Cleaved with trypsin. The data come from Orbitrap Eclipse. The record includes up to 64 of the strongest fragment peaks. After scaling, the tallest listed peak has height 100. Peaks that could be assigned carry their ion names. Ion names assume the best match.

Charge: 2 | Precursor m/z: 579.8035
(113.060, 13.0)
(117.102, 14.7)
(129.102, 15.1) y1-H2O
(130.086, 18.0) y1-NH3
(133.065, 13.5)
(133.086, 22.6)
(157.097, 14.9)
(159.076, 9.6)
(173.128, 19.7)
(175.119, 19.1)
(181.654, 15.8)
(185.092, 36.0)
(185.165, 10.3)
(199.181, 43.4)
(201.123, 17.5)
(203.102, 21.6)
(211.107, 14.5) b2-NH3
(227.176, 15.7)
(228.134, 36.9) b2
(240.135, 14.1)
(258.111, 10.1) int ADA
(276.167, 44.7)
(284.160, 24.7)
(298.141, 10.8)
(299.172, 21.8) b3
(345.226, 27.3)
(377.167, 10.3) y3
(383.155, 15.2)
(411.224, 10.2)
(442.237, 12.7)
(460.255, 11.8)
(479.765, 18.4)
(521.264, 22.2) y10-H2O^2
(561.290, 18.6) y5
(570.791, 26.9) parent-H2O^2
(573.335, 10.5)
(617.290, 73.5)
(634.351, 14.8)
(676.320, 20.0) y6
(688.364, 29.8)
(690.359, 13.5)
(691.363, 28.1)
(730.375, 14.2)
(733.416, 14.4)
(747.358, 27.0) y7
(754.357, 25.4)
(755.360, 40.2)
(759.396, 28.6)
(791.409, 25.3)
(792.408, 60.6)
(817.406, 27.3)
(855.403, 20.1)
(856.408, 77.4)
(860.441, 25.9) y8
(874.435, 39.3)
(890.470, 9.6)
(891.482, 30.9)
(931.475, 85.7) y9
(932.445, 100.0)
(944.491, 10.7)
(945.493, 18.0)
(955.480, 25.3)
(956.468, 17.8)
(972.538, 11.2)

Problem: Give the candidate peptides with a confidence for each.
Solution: VQALADALDDK, very high

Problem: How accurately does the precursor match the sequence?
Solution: The error is -0.3 ppm relative to the theoretical m/z of 579.8037.

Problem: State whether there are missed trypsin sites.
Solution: The peptide contains none.

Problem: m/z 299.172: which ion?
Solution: m/z 299.172 represents b3, namely the first 3 residues (VQA), charge 1+.